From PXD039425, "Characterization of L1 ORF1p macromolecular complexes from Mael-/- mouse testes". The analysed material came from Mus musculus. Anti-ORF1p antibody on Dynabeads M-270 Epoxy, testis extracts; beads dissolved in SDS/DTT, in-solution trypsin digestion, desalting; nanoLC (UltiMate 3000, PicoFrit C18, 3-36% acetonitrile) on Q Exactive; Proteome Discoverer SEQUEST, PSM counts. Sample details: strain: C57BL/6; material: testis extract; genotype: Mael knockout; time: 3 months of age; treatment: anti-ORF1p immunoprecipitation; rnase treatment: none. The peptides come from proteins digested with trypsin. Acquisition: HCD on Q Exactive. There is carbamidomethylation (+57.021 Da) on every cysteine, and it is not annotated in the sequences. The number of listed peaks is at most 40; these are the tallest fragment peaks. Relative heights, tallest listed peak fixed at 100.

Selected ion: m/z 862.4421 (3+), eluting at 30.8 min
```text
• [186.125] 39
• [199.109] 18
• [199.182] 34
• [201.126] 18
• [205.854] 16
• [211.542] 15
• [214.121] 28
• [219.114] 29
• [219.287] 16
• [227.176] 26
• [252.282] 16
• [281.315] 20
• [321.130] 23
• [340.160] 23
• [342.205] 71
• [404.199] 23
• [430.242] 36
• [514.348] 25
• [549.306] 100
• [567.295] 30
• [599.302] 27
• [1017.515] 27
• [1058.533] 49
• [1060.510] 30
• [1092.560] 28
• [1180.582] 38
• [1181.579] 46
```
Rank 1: FAANPNQNKNMALLSQLYHSPAR
Probability correct: 0.60
Lower-ranked matches: -
Observed mass: 2584.304 Da
Ion assignments: 430.242 is y4; 567.295 is y5; 1058.533 is y9; 219.114 is b2; 404.199 is b4